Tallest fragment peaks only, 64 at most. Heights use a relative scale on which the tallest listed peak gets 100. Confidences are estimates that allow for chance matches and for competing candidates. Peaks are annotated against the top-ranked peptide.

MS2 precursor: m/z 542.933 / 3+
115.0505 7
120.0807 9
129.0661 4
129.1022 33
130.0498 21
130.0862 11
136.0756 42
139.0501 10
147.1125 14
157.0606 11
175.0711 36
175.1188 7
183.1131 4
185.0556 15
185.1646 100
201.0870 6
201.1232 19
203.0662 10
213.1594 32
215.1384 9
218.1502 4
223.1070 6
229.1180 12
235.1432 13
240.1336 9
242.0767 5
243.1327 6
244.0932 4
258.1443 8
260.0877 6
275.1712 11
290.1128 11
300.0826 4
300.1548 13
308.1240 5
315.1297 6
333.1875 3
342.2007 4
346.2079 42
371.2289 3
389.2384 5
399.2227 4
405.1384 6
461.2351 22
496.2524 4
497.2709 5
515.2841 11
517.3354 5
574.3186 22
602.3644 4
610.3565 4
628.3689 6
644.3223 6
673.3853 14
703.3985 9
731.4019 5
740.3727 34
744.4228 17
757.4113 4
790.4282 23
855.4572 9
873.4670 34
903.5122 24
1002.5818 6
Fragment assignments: 129.1022 [y1-18], 130.0862 [y1-17], 136.0756 [imm Y], 147.1125 [y1], 175.0711 [a2], 185.0556 [b2-18], 203.0662 [b2], 242.0767 [internal SDG-18], 258.1443 [y2-18], 260.0877 [internal SDG], 290.1128 [internal GSY-18], 300.0826 [b3-18], 308.1240 [internal GSY], 371.2289 [y3-18], 389.2384 [y3], 517.3354 [y4], 574.3186 [y10-18^2], 628.3689 [y5-18], 703.3985 [y6], 790.4282 [y7], 903.5122 [y8], 1002.5818 [y9]
Peptide: DSDGSYVLSGEKIEK
How sure: 0.99
Also possible: nothing close
Explained intensity: 35%; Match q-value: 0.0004; Protein match: GTPase Obg (cgtA, A0A0B6AUJ4); Position in protein: 363-377; Protein's organism: Priestia megaterium
Likely also present: IVEAVIDAGAK [z=2] - 213.1594 [b2], 218.1502 [y2], 275.1712 [y3], 342.2007 [b3], 346.2079 [y4], 461.2351 [y5], 673.3853 [y7], 744.4228 [y8], 873.4670 [y9]

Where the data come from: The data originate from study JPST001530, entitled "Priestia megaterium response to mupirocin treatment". The origin of the sample is Priestia megaterium NBRC 15308 = ATCC 14581. Proteomic analysis of Priestia megaterium cells on a Q Exactive mass spectrometer. Recorded for this sample: strain: NBRC 15308 (ATCC 14581). For digestion, trypsin was used. For these measurements the instrument was Q Exactive.